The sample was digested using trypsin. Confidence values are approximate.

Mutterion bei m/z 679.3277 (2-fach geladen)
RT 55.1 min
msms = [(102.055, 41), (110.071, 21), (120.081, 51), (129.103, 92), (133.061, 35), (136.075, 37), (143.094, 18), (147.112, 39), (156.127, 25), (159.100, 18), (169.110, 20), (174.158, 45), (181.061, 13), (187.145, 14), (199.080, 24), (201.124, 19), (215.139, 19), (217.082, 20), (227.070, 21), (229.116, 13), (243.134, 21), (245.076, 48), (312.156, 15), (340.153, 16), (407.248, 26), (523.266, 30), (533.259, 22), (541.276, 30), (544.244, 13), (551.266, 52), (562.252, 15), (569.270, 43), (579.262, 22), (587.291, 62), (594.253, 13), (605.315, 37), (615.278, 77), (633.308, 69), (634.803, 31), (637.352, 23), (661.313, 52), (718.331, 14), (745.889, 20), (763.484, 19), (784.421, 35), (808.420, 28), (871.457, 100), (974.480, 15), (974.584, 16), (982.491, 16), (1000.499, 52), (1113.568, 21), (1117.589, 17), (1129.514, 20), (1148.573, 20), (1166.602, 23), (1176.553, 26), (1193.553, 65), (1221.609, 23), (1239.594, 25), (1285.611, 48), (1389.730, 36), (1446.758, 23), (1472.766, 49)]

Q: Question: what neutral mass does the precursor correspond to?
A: 1356.641 Da = 2 × (m/z − 1.00728).

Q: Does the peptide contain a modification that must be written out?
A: No.

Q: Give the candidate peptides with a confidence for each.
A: {"EDLESFETFIK": "99%"}

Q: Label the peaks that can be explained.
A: 102.055 a1 | 120.081 Imm-F | 129.103 y1-H2O | 147.112 y1 | 217.082 a2 | 245.076 b2 | 340.153 b3-H2O | 637.352 y5 | 784.421 y6 | 871.457 y7 | 982.491 y8-H2O | 1000.499 y8 | 1113.568 y9

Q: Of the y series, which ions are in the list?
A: y1, y5, y6, y7, y8 and y9.